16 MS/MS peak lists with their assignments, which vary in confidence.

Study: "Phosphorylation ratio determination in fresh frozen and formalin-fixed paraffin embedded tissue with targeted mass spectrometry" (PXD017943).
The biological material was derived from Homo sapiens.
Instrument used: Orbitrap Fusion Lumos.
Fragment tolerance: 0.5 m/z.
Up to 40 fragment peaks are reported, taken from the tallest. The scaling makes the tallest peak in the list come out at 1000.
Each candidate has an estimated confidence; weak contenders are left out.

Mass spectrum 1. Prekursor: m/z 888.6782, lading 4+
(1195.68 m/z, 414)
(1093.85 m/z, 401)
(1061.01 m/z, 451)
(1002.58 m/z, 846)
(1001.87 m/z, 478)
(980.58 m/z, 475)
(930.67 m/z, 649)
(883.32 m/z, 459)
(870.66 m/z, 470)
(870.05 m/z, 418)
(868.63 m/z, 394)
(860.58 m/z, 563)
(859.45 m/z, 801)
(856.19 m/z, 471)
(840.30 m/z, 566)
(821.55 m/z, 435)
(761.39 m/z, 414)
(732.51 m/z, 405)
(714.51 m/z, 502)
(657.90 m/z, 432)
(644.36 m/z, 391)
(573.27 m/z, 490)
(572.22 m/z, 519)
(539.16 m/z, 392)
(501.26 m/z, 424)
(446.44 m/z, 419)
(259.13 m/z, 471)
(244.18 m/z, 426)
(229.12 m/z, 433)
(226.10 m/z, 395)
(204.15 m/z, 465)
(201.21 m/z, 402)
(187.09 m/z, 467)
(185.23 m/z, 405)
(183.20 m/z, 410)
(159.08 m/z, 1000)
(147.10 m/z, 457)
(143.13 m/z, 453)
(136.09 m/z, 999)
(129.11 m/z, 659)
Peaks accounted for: none
Call: unassigned

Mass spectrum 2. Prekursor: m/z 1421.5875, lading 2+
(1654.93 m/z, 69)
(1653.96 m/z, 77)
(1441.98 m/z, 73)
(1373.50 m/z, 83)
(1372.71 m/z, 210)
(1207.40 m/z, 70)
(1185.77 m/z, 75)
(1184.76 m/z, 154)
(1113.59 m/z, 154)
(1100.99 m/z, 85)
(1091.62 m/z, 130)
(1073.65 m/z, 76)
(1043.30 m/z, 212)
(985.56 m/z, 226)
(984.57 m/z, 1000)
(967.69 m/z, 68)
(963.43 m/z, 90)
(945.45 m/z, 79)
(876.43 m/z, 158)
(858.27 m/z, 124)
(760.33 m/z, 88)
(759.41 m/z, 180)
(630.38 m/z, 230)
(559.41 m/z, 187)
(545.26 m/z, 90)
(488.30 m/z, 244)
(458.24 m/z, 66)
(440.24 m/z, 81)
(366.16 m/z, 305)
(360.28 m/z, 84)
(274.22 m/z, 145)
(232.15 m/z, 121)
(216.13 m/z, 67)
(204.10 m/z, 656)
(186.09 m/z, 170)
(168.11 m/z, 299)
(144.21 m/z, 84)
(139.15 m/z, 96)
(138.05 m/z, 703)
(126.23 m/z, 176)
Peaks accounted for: y2 +GR at 232.15; y3 +Q at 360.28; y5 +GA at 488.30; y6 +A at 559.41; y7 +A at 630.38; y8 +E at 759.41; y10 +PQ at 984.57; y11 +E at 1113.59; y12 +A at 1184.76; y16 at 1653.96; y21^2 at 1100.99; y10-NH3 at 967.69; y24-H3PO4^2 at 1207.40; b2-NH3 at 186.09; b5-H2O at 458.24; b6-H3PO4 at 545.26; b9-H3PO4 at 876.43; b10-H3PO4 at 963.43; b10-H2O or y20^2 at 1043.30; b11-H3PO4 or y21-H2O^2 at 1091.62; precursor-H3PO4^2 at 1372.71; y8 13C at 760.33; y10 13C at 985.56; y12 13C at 1185.77; y16 13C at 1654.93
Call: TTESGS[Phospho]DSESKPDQEAEPQEAAGAQGR 30% / TTES[Phospho]GSDSESKPDQEAEPQEAAGAQGR 15% / TTESGSDS[Phospho]ESKPDQEAEPQEAAGAQGR 15% / T[Phospho]TESGSDSESKPDQEAEPQEAAGAQGR 15%
Same sequence; the site is what is uncertain.

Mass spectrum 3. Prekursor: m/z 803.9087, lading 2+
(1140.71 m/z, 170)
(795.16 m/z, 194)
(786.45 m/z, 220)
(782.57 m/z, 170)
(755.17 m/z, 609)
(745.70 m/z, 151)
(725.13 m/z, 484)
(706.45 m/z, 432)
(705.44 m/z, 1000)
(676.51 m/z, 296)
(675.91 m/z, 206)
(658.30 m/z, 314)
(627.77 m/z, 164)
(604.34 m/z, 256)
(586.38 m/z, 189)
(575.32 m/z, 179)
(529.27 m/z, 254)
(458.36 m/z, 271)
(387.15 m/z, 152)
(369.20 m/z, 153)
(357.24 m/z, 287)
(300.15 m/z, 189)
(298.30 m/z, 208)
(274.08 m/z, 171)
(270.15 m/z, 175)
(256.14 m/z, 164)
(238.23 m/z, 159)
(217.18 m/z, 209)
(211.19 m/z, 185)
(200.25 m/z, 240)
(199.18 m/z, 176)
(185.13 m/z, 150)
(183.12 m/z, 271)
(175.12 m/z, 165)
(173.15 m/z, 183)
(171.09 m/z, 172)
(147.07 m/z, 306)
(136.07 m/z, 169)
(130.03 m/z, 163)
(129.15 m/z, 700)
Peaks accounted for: y1 +K at 147.07; y3 +PI at 357.24; y4 +T at 458.36; y5 +K at 586.38; y7 +PV at 782.57; y12^2 at 676.51; y13^2 +P at 725.13; b3 +ASP at 256.14; b4 +L at 369.20; b7 +SSD at 658.30; b11^2 at 575.32; y1-H2O at 129.15; y11-H3PO4 at 1140.71; y13-H3PO4^2 at 675.91; b3-H2O at 238.23; precursor-H3PO4^2 at 755.17; precursor-H2O^2 at 795.16
Call: ASPLSSDS[Phospho]PVKTPIK 90% / ASPLSS[Phospho]DSPVKTPIK 5%
Same sequence; the site is what is uncertain.

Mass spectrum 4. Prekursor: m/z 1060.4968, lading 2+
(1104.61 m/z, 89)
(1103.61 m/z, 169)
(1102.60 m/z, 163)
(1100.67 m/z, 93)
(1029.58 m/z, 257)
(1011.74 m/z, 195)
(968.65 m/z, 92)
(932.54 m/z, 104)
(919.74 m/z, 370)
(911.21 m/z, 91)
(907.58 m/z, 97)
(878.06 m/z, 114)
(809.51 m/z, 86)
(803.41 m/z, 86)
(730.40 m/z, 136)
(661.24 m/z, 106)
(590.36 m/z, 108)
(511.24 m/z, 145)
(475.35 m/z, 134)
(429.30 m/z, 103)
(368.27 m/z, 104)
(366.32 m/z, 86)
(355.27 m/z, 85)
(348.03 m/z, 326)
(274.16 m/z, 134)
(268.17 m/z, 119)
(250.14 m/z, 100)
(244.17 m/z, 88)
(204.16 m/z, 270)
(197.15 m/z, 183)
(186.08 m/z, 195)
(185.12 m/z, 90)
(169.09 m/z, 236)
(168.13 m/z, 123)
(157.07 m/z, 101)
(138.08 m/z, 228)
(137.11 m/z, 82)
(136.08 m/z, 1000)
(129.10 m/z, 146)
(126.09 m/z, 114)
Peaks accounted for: none
Call: none found

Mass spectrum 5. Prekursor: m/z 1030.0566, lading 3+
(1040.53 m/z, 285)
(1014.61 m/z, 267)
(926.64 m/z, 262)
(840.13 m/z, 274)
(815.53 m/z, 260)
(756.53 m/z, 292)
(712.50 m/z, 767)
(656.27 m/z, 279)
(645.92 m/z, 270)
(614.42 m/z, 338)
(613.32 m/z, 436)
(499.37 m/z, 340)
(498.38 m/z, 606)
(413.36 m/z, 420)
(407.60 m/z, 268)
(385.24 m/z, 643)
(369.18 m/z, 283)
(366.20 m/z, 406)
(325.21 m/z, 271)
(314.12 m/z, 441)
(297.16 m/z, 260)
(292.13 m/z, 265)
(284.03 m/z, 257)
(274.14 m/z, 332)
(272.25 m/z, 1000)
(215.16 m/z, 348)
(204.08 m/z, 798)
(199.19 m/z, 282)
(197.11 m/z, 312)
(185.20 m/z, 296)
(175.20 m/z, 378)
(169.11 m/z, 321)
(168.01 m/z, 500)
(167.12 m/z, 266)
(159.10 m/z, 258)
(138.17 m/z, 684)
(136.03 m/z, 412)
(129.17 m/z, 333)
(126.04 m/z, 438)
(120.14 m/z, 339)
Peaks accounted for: none
Call: unidentified

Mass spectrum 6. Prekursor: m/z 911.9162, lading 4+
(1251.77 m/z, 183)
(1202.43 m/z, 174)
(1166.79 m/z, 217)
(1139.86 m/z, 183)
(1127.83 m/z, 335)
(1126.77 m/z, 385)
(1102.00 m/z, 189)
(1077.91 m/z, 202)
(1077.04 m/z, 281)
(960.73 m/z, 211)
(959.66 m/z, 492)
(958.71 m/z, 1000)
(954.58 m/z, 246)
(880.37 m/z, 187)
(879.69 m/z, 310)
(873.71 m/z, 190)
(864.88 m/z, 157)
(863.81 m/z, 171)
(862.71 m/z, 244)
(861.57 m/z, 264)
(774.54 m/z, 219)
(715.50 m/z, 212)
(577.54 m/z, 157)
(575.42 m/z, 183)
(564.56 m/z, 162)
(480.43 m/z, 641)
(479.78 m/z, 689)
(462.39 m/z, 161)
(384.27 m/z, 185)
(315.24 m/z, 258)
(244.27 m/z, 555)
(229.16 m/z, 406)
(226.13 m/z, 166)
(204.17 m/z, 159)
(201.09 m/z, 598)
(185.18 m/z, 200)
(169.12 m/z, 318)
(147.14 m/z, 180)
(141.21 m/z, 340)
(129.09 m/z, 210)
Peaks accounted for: none
Call: none found

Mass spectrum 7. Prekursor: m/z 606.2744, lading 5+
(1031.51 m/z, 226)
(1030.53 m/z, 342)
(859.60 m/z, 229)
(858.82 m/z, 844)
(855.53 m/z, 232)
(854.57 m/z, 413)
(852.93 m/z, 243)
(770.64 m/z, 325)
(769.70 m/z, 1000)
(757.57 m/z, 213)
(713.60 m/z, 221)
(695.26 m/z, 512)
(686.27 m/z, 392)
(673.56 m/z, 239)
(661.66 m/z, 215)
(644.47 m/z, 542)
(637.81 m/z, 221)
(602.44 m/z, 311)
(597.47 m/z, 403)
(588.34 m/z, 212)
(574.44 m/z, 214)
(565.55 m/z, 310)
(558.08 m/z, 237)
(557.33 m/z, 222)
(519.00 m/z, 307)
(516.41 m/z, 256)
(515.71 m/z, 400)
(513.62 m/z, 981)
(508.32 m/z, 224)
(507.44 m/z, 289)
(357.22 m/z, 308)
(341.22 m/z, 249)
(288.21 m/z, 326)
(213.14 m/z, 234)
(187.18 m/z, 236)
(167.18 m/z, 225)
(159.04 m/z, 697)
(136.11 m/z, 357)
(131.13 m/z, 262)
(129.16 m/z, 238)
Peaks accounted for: none
Call: none found

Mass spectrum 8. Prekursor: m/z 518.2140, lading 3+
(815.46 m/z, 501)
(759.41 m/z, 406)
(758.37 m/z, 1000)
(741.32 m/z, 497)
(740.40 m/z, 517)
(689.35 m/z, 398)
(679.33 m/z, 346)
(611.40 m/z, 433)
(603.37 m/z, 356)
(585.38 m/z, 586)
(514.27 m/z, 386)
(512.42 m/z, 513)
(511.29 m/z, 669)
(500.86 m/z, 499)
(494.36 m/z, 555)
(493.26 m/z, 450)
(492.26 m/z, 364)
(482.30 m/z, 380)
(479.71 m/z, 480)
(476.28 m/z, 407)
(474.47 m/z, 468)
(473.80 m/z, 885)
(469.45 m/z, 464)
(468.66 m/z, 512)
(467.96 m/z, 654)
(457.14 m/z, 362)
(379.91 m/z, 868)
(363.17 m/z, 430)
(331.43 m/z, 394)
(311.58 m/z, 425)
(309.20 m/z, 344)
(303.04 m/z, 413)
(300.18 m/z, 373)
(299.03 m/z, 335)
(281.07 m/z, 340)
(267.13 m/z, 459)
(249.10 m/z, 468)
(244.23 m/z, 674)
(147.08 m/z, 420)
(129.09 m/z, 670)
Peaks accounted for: y1 +K at 147.08; y3 +TD at 363.17; y4 +E at 492.26; b2 +EH at 267.13; b6 at 679.33; y1-H2O at 129.09; b9-H3PO4^2 at 482.30
Call: EHLNQGSS[Phospho]QETDK 60% / EHLNQGS[Phospho]SQETDK 40%
Same sequence; the site is what is uncertain.

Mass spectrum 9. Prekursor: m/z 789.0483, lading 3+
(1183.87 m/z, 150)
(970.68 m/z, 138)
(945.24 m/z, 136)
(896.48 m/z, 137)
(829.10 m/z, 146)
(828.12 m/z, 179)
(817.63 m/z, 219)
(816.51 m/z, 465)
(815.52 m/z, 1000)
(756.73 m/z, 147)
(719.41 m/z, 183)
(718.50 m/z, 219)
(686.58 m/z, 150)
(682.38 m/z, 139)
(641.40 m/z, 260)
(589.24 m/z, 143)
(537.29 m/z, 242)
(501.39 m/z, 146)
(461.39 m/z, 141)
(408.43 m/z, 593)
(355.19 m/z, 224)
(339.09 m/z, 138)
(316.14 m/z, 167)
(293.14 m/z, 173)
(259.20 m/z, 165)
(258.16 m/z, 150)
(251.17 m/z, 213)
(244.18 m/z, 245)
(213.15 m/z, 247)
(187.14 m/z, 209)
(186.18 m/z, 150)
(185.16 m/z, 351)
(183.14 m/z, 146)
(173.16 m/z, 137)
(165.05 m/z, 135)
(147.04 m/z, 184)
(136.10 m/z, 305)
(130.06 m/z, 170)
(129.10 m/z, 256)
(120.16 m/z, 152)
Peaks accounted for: none
Call: unassigned

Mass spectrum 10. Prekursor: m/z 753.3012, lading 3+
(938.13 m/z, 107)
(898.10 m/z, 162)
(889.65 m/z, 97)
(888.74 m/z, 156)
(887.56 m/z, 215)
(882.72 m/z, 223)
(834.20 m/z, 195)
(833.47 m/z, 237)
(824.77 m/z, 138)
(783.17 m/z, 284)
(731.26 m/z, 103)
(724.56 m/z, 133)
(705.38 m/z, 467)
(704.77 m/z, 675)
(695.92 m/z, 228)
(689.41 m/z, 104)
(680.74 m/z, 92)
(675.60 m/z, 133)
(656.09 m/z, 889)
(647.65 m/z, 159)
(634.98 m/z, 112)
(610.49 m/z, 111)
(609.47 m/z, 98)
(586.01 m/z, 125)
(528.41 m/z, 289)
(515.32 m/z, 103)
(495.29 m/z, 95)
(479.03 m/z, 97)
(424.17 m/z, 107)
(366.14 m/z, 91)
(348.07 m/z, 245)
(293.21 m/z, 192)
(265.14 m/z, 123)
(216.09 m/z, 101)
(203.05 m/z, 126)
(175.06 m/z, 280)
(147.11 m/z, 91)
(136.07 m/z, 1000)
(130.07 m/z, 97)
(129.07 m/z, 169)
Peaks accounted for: y1 +K at 147.11; y5 at 689.41; y10^2 at 610.49; y12^2 +LD at 724.56; y15^2 +TSQ at 882.72; b2 +DS at 203.05; b3 +Y at 366.14; b4 +E at 495.29; b18^3 at 704.77; y1-H2O at 129.07; y12-H3PO4^2 at 675.60; y15-H3PO4^2 at 833.47; y16-H3PO4^2 at 898.10; b3-H2O at 348.07; a2 at 175.06; immonium Y at 136.07
Call: DSYETSQLDDQSAETHS[Phospho]HK 45% / DSYETSQLDDQSAET[Phospho]HSHK 30% / DSYETSQLDDQS[Phospho]AETHSHK 20%
Same sequence; the site is what is uncertain.

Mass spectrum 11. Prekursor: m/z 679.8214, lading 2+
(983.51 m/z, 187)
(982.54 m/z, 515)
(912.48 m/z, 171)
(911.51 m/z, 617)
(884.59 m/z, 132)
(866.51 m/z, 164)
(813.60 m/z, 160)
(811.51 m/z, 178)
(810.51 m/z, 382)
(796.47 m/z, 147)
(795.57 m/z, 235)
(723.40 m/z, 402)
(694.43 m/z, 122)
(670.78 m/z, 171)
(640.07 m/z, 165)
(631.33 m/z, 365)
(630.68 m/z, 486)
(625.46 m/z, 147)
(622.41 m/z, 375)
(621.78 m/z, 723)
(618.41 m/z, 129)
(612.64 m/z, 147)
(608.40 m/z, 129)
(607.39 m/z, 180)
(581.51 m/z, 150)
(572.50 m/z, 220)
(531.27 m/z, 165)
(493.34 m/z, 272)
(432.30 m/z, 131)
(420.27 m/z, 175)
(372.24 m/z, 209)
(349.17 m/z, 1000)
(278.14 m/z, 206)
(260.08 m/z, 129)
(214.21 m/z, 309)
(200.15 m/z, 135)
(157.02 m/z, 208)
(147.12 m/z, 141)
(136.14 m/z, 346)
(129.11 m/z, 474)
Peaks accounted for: y1 +K at 147.12; y2 +I at 260.08; b2 +VG at 157.02; b4 +QF at 432.30; b7 +S[Phospho]IT at 813.60; b6-H2O at 694.43; a2 at 129.11; precursor-H3PO4^2 at 630.68; precursor-H2O^2 at 670.78
Call: VGQFS[Phospho]ITDGNIK 65% / VGQFSIT[Phospho]DGNIK 35%
Same sequence; the site is what is uncertain.

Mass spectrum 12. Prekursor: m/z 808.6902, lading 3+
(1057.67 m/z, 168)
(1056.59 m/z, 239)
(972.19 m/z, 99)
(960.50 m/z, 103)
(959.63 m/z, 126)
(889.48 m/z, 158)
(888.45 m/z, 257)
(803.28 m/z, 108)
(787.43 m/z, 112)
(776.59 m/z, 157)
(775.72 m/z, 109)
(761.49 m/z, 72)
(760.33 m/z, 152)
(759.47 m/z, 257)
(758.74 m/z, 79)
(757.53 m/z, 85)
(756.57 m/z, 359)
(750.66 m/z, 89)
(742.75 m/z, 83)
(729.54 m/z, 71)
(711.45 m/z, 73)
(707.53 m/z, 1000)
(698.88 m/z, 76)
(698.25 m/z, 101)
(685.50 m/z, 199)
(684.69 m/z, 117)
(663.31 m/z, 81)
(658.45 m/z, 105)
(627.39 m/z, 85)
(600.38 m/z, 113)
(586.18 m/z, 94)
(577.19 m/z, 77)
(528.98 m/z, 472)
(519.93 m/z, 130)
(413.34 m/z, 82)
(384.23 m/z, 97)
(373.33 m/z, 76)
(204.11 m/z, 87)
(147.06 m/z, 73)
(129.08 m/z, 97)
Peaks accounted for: y1 +K at 147.06; y3 +PE at 373.33; y5 +ER at 658.45; y6 +E at 787.43; y7 +T at 888.45; y8 +A at 959.63; y9 +P at 1056.59; y9^2 at 528.98; y10^2 +N at 586.18; y17^2 at 972.19; y1-H2O at 129.08; b4-H3PO4 at 384.23; y7 13C at 889.48; y9 13C at 1057.67
Call: VSQS[Phospho]PSKDSEENPATEERPEK 75% / VS[Phospho]QSPSKDSEENPATEERPEK 15% / VSQSPS[Phospho]KDSEENPATEERPEK 5%
Same sequence; the site is what is uncertain.

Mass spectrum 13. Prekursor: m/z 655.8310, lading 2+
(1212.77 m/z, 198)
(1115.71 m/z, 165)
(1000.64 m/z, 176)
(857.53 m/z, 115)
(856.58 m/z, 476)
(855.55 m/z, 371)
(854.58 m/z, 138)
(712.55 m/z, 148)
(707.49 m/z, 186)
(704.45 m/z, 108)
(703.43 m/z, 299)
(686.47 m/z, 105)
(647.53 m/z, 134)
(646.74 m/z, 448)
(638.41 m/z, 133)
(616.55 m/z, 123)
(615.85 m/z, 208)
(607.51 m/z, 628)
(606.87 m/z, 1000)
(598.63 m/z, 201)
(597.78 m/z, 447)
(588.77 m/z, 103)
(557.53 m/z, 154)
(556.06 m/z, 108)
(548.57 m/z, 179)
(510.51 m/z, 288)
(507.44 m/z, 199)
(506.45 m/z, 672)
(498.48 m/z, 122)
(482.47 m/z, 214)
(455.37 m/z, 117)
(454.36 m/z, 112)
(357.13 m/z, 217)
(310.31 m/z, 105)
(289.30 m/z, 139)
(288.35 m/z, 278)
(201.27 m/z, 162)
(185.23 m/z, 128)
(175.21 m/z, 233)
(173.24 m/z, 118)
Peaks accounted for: none
Call: none found

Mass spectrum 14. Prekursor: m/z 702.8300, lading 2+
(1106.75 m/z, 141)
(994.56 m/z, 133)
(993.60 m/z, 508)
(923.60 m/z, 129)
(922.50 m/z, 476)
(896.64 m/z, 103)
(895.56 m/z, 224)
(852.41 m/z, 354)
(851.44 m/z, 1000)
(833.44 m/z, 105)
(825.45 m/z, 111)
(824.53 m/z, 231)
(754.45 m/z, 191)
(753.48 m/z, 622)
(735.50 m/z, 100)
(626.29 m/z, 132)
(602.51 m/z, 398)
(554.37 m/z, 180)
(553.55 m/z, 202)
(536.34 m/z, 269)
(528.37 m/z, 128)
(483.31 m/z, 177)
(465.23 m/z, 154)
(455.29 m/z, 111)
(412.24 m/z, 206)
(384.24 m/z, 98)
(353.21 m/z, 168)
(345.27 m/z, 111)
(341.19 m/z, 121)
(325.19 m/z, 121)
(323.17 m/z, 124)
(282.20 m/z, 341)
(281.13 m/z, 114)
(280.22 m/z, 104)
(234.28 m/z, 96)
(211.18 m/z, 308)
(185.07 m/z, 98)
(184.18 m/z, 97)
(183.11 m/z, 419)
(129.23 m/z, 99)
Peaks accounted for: y3 +PTK at 345.27; y6 +GGS[Phospho] at 626.29; y8 +PQ at 851.44; y9 +A at 922.50; y10 +A at 993.60; y12^2 +PL at 602.51; b5 at 412.24; b6 +A at 483.31; y1-H2O at 129.23; y6-H3PO4 at 528.37; y8-H3PO4 at 753.48; y8-H2O at 833.44; y9-H3PO4 at 824.53; y10-H3PO4 at 895.56; y12-H3PO4^2 at 553.55; b4-H2O at 281.13; b6-H2O at 465.23; b7-H2O at 536.34; a5 at 384.24; a6 at 455.29; y9-H3PO4 13C at 825.45; y8 13C at 852.41; y10-H3PO4 13C at 896.64; y9 13C at 923.60; y10 13C at 994.56
Call: GGSPLAAPQGGS[Phospho]PTK 95% / GGSPLAAPQGGSPT[Phospho]K 5%
Same sequence; the site is what is uncertain.

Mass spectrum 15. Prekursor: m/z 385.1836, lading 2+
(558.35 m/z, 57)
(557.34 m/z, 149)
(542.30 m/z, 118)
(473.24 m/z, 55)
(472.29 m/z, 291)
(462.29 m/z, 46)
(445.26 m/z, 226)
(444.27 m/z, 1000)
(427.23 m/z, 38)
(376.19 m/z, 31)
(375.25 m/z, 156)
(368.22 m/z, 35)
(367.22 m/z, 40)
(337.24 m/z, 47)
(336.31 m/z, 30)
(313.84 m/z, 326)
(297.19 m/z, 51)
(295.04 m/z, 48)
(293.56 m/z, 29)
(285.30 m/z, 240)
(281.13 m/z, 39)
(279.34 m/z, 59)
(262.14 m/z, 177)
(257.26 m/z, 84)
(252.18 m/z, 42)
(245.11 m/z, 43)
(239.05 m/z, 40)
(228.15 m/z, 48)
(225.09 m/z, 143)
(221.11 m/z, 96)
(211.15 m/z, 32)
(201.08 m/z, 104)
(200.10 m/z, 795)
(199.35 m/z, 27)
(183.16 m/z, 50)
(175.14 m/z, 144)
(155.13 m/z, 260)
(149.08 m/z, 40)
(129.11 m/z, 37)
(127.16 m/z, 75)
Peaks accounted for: y1 +R at 175.14; y2 +S at 262.14; y3 +I at 375.25; y4 +S[Phospho] at 542.30; b3 +GGL at 228.15; y2-NH3 at 245.11; y4-H3PO4 at 444.27; y5-H3PO4 at 557.34; b4-H3PO4 at 297.19; a3 at 200.10; y4-H3PO4 13C at 445.26; y5-H3PO4 13C at 558.35
Call: GGLS[Phospho]ISR 99%

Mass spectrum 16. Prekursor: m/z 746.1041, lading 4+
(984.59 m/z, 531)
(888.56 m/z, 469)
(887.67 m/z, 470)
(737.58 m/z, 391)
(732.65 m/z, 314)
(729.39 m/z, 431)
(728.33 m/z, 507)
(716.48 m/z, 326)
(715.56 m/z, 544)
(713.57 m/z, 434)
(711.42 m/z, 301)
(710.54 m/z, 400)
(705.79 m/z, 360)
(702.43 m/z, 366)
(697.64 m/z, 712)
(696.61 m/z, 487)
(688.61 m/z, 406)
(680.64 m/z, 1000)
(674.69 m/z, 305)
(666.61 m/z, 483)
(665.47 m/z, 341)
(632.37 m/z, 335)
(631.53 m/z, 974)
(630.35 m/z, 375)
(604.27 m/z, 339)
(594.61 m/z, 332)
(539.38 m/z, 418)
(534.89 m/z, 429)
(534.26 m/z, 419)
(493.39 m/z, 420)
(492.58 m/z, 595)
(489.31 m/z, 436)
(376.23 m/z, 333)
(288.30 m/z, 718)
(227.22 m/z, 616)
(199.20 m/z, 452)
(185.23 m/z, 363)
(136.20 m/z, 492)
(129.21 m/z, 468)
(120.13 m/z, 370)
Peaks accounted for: none
Call: unknown